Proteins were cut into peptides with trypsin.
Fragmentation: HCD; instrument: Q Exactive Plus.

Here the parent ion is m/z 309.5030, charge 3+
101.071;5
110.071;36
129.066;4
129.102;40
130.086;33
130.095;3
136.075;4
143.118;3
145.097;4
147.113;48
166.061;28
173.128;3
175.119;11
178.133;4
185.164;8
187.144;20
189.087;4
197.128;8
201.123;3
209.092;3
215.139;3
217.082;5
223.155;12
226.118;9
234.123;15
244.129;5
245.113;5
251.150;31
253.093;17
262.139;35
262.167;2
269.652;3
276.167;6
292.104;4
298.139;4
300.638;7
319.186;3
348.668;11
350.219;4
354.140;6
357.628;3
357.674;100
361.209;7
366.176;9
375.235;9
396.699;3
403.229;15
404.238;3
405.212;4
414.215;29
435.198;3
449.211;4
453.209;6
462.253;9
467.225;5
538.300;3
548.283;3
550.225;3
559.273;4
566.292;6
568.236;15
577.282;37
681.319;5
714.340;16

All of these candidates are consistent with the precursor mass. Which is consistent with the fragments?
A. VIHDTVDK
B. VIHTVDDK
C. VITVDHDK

A (VIHDTVDK). Looking at matched b and y ions, we get 10 for A, 8 for B and 5 for C.

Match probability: 99%
Peak identities:
357.674 y6 2+
147.113 y1
129.102 y1-H2O
577.282 y5
110.071 H immonium
262.139 y2
130.086 y1-NH3
251.150 internal IH
414.215 y7 2+
253.093 internal HD
714.340 y6
223.155 internal IH-CO
348.668 y6-H2O 2+
366.176 internal IHD
462.253 y4
185.164 a2
361.209 y3
354.140 internal HDT
566.292 b5
453.209 internal HDTV
244.129 y2-H2O
245.113 y2-NH3
467.225 internal IHDT
217.082 internal DT
405.212 y7-H2O 2+
350.219 b3
559.273 y5-H2O
189.087 internal DT-CO
173.128 internal TV-CO
548.283 b5-H2O
201.123 internal TV
538.300 a5